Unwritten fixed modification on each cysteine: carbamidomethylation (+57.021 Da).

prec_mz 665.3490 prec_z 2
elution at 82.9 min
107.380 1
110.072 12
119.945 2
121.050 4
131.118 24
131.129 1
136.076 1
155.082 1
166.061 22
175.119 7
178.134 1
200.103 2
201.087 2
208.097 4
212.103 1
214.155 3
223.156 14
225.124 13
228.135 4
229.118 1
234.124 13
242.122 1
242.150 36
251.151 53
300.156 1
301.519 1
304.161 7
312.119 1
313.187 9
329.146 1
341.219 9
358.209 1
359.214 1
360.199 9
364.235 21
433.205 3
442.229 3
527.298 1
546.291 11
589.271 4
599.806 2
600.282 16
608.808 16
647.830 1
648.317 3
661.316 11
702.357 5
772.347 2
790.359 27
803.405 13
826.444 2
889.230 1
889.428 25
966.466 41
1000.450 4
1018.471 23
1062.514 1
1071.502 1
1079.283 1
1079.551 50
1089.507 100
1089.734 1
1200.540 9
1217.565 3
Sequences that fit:
#1 IHLYTLNDNAR (99%)
PTMs: none | Elemental formula: C58H92N18O18 | Monoisotopic mass: 1328.6837 Da | Share of listed intensity explained: 37% | Cleavages seen: 8 of 10 | Neutral mass: 1328.683 Da
Ions assigned: y1 at 175.119, y3 at 360.199, y5 at 589.271, y6 at 702.357, y7 at 803.405, y8 at 966.466, y9 at 1079.551, y10++ at 608.808, b2 at 251.151, b3 at 364.235, b4 at 527.298, y9-NH3 at 1062.514, y10-H2O++ at 599.806, a2 at 223.156, immonium H at 110.072, immonium Y at 136.076

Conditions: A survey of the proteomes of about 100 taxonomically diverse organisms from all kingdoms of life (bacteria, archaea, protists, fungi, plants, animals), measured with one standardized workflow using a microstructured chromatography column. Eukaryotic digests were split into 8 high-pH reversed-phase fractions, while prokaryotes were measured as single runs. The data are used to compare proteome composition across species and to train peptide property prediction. Sample conditions: organism: Gallus gallus; fraction: high-pH fraction 7. Digestion was done with trypsin. The peptide ions were fragmented by HCD; the mass spectrometer was Q Exactive.